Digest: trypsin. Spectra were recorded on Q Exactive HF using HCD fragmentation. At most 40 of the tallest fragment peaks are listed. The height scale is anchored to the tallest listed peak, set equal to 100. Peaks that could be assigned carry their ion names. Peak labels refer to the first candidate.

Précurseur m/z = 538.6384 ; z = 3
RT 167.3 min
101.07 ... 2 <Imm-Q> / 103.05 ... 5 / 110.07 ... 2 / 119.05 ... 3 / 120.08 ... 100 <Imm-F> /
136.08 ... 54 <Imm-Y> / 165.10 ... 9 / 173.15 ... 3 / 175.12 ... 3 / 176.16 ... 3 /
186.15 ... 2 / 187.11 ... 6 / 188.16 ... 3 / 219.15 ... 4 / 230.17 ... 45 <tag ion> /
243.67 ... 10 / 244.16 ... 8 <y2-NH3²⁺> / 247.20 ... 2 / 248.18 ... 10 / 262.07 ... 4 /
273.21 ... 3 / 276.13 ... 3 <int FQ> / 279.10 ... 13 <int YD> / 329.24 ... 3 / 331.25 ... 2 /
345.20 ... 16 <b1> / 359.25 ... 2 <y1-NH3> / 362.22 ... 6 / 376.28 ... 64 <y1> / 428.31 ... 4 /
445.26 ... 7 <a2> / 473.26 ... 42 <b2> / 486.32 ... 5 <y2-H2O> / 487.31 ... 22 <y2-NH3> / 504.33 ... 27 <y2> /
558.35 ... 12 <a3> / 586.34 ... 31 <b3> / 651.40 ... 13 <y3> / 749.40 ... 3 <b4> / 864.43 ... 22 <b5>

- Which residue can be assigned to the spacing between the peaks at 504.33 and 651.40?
  The peaks are 147.07 apart, matching phenylalanine (F) with residue mass 147.07.

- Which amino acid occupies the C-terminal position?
  Lysine, K.

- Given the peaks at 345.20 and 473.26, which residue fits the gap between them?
  Delta = 128.06; match: glutamine (Q) (residue mass 128.06).

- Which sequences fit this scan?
  #1 [+229.1629]-DQIYDVFQK[+229.1629]: 99%